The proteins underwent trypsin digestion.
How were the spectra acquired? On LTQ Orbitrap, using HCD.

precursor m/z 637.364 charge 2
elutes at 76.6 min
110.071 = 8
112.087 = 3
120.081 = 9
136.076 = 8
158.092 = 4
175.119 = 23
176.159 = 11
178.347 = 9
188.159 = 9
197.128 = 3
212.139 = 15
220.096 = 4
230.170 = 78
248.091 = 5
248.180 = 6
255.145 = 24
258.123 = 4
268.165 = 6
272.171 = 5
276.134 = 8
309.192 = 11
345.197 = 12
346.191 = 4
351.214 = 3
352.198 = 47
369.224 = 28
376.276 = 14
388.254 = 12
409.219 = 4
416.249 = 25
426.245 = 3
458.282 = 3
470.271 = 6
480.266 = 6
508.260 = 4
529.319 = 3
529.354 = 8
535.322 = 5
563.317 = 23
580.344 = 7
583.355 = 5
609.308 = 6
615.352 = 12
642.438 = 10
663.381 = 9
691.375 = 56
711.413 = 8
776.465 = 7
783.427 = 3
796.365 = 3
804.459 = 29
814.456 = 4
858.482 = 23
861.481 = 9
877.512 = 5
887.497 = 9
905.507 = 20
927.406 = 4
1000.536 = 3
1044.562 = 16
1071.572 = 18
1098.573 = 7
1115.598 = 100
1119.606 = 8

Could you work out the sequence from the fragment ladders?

The precursor is at m/z 637.364, its charge is 2+, and its neutral mass is 1272.713 Da.

y series, read from the C-terminus, starting from water plus a proton (19.018):
y1 175.119: +156.101 = R
y2 272.171: +97.052 = P
y3 369.224: +97.053 = P
y4 470.271: +101.047 = T
y5 583.355: +113.084 = L/I
y6 711.413: +128.058 = Q
y7 858.482: +147.069 = F
The gap from the last y ion to the whole peptide (MH+) is 415.24, which corresponds to W with the terminal +229.16

For the b series, read from the N-terminus and start from a proton (1.007):
b1 416.249: +415.242 = W with the terminal +229.16
b2 563.317: +147.068 = F
b3 691.375: +128.058 = Q
b4 804.459: +113.084 = L/I
b5 905.507: +101.048 = T
Subtracting water and the last b ion from MH+: 350.20 = a gap, left open

The assignment is [+229.1629]-WFQLTPPR, and calculation gives its mass as 1272.718 Da. Telling L from I takes more than these masses.

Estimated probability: 0.99
What each peak is: 230.17 -> intact tag; 691.38 -> b(3)+; 352.20 -> y(3)-NH3+; 804.46 -> b(4)+; 369.22 -> y(3)+; 416.25 -> b(1)+; 255.15 -> y(2)-NH3+; 858.48 -> y(7)+; 175.12 -> y(1)+; 563.32 -> b(2)+; 905.51 -> b(5)+; 388.25 -> a(1)+; 120.08 -> F immonium; 887.50 -> b(5)-H2O+; 663.38 -> a(3)+; 711.41 -> y(6)+; 276.13 -> internal FQ; 776.47 -> a(4)+; 470.27 -> y(4)+; 877.51 -> a(5)+; 272.17 -> y(2)+; 583.36 -> y(5)+; 535.32 -> a(2)+; 158.09 -> y(1)-NH3+; 351.21 -> y(3)-H2O+; 112.09 -> R-NH3 immonium